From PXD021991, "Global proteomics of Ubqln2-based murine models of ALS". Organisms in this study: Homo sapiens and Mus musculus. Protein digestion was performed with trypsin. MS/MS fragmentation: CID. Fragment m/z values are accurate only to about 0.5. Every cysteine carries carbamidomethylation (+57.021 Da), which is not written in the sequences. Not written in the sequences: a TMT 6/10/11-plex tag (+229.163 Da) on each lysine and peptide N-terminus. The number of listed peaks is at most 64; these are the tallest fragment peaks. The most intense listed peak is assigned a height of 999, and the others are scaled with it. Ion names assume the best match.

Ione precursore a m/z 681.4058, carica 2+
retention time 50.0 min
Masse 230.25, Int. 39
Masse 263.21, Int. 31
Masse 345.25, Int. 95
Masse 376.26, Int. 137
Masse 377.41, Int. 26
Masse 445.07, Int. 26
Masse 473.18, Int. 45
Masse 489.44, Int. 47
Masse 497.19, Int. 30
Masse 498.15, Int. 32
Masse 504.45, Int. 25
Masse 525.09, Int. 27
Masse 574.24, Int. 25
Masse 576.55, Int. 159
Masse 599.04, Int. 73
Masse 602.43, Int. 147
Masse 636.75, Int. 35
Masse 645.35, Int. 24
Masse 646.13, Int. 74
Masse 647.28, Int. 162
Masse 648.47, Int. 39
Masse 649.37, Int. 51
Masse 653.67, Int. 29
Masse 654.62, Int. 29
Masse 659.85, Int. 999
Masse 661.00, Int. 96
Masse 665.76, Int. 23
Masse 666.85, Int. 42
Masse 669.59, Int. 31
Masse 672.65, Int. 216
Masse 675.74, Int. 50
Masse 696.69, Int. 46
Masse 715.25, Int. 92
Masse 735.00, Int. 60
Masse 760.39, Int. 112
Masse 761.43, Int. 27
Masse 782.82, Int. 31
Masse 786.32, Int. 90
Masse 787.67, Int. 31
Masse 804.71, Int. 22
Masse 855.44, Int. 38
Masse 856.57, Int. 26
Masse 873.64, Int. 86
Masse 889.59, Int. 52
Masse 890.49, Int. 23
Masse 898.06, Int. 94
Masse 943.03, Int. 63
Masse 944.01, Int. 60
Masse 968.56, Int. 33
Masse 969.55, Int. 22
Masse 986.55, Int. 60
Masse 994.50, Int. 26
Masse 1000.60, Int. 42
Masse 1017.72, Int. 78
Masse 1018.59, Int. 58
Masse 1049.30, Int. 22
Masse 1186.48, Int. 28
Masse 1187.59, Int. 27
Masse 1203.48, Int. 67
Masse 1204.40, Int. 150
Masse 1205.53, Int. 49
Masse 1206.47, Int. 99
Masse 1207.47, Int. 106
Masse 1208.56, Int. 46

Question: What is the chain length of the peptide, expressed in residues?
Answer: 8 amino acid residues.

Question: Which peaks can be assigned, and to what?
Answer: b1 (345.25) | y1 (376.26) | y1 13C (377.41) | b2 (473.18) | y2 (489.44) | a3 (574.24) | y3 (576.55) | b3 (602.43) | y4 (647.28) | y4 13C (648.47) | precursor-18(2+) (672.65) | b4 (715.25) | y5 (760.39) | y5 13C (761.43) | b5 (786.32) | b6-18 (855.44) | b6 (873.64) | y6 (889.59) | y6 13C (890.49) | b7-18 (968.56) | b7 (986.55) | y7-17 (1000.60) | y7 (1017.72) | y7 13C (1018.59)

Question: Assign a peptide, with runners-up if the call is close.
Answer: DQELASLK, probability 99%